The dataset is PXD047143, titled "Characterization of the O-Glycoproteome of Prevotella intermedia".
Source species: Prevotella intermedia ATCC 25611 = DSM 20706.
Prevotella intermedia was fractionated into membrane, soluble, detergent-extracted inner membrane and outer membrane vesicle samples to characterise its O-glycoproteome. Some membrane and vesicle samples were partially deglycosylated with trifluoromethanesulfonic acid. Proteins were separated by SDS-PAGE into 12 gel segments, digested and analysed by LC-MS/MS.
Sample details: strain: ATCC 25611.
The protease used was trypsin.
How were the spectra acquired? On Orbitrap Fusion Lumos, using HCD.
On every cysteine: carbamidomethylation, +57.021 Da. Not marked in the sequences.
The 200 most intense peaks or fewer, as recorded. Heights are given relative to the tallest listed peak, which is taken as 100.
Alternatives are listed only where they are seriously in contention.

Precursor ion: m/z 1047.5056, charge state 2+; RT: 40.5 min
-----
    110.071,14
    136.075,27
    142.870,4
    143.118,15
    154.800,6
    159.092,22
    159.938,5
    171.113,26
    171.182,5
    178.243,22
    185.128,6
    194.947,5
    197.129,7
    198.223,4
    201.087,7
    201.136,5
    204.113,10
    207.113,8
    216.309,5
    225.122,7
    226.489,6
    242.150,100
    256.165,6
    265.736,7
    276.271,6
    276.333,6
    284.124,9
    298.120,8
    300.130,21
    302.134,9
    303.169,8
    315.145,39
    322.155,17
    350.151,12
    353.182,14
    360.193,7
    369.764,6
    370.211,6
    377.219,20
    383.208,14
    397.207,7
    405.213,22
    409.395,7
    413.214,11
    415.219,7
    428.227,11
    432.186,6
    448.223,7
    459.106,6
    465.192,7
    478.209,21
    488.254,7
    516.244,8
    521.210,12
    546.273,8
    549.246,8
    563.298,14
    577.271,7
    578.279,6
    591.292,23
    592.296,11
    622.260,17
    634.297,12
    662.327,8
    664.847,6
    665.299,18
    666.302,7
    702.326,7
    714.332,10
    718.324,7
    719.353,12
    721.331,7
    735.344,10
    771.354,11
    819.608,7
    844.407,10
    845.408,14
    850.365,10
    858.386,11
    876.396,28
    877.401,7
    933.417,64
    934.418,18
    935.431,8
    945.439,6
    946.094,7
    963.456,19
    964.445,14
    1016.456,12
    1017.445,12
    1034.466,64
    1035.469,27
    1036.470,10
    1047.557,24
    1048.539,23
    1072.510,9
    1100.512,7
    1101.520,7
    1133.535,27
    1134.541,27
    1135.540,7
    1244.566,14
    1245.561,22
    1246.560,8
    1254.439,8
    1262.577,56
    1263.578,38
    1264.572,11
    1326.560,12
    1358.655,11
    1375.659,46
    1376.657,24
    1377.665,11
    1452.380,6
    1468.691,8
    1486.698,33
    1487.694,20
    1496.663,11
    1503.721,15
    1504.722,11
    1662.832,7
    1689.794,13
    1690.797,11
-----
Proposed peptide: GLAYWQIEVTGPNHDLHSG
Estimated confidence: very strong
Mods: none | Monoisotopic mass: 2092.9967 Da | Cleavages seen: 13 of 18 | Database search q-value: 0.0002 | Observed mass: 2092.997 Da | Peptide ends: one end was not made by the enzyme
Annotation: 110.071: imm(H) | 136.075: imm(Y) | 143.118: a2 | 159.092: imm(W) | 171.113: b2 | 185.128: int. LA | 242.150: b3 | 300.130: y3 | 315.145: int. WQ | 322.155: int. YW-CO | 350.151: int. YW | 377.219: a4 | 405.213: b4 | 413.214: y4 | 428.227: int. WQI | 478.209: int. YWQ | 549.246: int. AYWQ | 563.298: a5 | 577.271: int. PNHDL | 591.292: b5 | 592.296: b5 isotope | 665.299: y6 | 666.302: y6 isotope | 702.326: b6-NH3 | 714.332: int. PNHDLH | 719.353: b6 | 845.408: y15²⁺ | 858.386: y8-H2O | 876.396: y8 | 877.401: y8 isotope | 933.417: y9 | 934.418: y9 isotope | 1016.456: y10-H2O | 1017.445: y10-NH3 | 1034.466: y10 | 1035.469: y10 isotope | 1036.470: y10 2nd isotope | 1133.535: y11 | 1134.541: y11 isotope | 1135.540: y11 2nd isotope | 1244.566: y12-H2O | 1245.561: y12-NH3 | 1246.560: y12-NH3 isotope | 1262.577: y12 | 1263.578: y12 isotope | 1264.572: y12 2nd isotope | 1375.659: y13 | 1376.657: y13 isotope | 1377.665: y13 2nd isotope | 1486.698: y14-NH3 | 1487.694: y14-NH3 isotope | 1503.721: y14 | 1504.722: y14 isotope | 1689.794: y15 | 1690.797: y15 isotope